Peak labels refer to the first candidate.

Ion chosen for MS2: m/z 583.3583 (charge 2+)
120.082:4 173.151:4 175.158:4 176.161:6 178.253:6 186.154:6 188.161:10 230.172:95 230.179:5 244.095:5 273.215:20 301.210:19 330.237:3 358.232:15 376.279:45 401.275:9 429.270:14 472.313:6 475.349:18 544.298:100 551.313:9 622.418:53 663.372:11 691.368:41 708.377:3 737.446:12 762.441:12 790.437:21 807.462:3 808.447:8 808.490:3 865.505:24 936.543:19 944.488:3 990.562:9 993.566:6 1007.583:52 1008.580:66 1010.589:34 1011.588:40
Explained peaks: 376.279 = y_1 +K[TMT6plex] | 475.349 = y_2 +V | 622.418 = y_3 +F | 737.446 = y_4 +D | 808.490 = y_5 +A | 865.505 = y_6 +G | 301.210 = b_1 +[TMT6plex]-A | 358.232 = b_2 +G | 429.270 = b_3 +A | 544.298 = b_4 +D | 691.368 = b_5 +F | 790.437 = b_6 +V | 273.215 = a_1 | 330.237 = a_2 | 401.275 = a_3 | 663.372 = a_5 | 762.441 = a_6 | 244.095 = internal GAD | 120.082 = imm. F | 230.172 = cleaved tag
Candidates: {"[TMT6plex]-AGADFVK[TMT6plex]": "99%"}
Mods: a TMT 6/10/11-plex tag on the N-terminus and a TMT 6/10/11-plex tag on K7
Elemental formula: C48[13C]8H90N10[15N]2O14
Calculated mass: 1164.6909 Da
Matched intensity: 64%
Species: Desulfitobacterium hafniense

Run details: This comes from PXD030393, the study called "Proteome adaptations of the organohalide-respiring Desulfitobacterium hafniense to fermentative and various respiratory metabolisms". The sample analysed here came from Desulfitobacterium hafniense DCB-2. Conditions of this sample: strain: DCB-2; material: cells; extract: OFF-Gel peptide fraction; fraction: 07. The sample was digested using trypsin. Instrument and fragmentation method: Orbitrap Fusion Lumos, HCD.